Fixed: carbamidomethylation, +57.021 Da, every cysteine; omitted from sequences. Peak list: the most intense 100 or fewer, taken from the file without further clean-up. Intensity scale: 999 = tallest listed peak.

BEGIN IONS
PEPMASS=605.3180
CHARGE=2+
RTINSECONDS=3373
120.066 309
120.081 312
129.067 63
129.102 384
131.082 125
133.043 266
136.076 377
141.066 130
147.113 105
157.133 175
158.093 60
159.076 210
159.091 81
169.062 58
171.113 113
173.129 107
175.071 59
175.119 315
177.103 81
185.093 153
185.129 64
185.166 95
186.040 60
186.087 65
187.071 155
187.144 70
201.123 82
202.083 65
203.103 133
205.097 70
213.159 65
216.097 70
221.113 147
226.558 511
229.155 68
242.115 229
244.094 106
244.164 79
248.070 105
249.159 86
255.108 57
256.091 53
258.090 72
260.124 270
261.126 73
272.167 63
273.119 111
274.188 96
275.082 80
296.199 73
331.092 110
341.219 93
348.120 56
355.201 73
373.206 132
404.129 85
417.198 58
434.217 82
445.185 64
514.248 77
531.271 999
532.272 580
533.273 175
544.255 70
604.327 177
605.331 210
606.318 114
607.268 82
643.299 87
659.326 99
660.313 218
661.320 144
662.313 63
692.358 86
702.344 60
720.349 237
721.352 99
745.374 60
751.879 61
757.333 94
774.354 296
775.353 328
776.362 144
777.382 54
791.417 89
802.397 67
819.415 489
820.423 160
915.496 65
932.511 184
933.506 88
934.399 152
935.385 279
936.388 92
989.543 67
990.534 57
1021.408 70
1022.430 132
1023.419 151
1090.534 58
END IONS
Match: KFNCGLVIGTT
Confidence in the match: 99%
Chemical formula: C53H88N14O16S; Calculated monoisotopic mass: 1208.6223 Da; Cleavages seen: 6 of 10; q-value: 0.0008; Protein match: 4-hydroxy-tetrahydrodipicolinate reductase (dapB, H9UAB0); Location: 71-81; Taxon: Fervidobacterium pennivorans; Precursor neutral mass: 1208.621 Da; Termini: one end was not made by the enzyme; Order not fixed by the main ion series: K1-G5
Assignments: 120.066 is y1, 120.081 is imm(F), 133.043 is imm(C(cam)), 203.103 is y2-H2O, 221.113 is y2, 260.124 is y3-H2O, 261.126 is y3-H2O iso1, 373.206 is y4-H2O, 607.268 is b5, 692.358 is a6, 702.344 is b6-H2O, 720.349 is b6, 721.352 is b6 iso1, 802.397 is b7-NH3, 819.415 is b7, 820.423 is b7 iso1, 932.511 is b8, 989.543 is b9

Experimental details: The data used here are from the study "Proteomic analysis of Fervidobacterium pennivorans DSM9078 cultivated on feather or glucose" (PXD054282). Sampled organism(s): Fervidobacterium pennivorans DSM 9078. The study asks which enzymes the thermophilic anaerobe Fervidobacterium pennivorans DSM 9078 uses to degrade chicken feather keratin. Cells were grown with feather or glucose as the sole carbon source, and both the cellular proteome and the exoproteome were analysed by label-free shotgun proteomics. Proteolysis: trypsin. MS used: Orbitrap Exploris 480.